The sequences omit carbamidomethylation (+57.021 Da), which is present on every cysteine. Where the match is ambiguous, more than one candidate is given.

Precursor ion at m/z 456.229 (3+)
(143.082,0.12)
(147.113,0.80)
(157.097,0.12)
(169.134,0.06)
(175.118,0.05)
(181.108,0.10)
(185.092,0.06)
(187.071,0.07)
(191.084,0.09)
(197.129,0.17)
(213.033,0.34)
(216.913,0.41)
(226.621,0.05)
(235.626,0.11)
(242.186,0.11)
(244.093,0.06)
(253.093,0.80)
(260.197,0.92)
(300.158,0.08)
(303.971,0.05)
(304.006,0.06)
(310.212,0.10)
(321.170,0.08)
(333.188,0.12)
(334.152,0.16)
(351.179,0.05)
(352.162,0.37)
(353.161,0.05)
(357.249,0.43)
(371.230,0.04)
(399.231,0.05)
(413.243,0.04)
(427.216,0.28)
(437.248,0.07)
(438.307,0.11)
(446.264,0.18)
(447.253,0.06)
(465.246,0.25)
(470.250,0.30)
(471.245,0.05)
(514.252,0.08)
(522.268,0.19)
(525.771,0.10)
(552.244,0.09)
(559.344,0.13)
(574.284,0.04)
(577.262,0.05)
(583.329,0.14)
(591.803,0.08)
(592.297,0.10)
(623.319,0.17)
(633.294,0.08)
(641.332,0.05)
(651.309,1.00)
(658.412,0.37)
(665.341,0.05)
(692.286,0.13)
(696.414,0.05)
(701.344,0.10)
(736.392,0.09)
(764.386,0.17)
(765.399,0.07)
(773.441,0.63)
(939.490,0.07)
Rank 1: SPDQDQLLHTGR
ID confidence: strong, 90%
Modifications: none; Molecular formula: C56H91N19O21; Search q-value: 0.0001; Neutral mass: 1365.665 Da
Labelled peaks: y1 at 175.12, y3 at 333.19, y4 at 470.25, y4 2+ at 235.63, y5 at 583.33, y6 at 696.41, y8 at 939.49, y10 2+ at 591.80, y11 3+ at 427.22, b2 at 185.09, y4-H2O 2+ at 226.62, y9-NH3 2+ at 525.77, a2 at 157.10
Probable second peptide in the scan: HDVIGEIK, charge 2, m/z 455.75; its peaks: y1 at 147.11, b2 at 253.09, y2 at 260.20, b3 at 352.16, b4 at 465.25, b5 at 522.27, y5 at 559.34, b6 at 651.31, y6 at 658.41, y7 at 773.44

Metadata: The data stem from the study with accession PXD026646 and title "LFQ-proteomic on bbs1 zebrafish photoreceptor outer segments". Sample organism: Danio rerio. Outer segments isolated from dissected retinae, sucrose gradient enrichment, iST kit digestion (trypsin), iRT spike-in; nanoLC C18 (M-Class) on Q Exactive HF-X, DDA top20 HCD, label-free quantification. Sample details: material: photoreceptor outer segments (retina); genotype: bbs1 knockout; time: adult, 5 months; extract: sucrose gradient enriched outer segments. Digest: trypsin. Frag. method: HCD.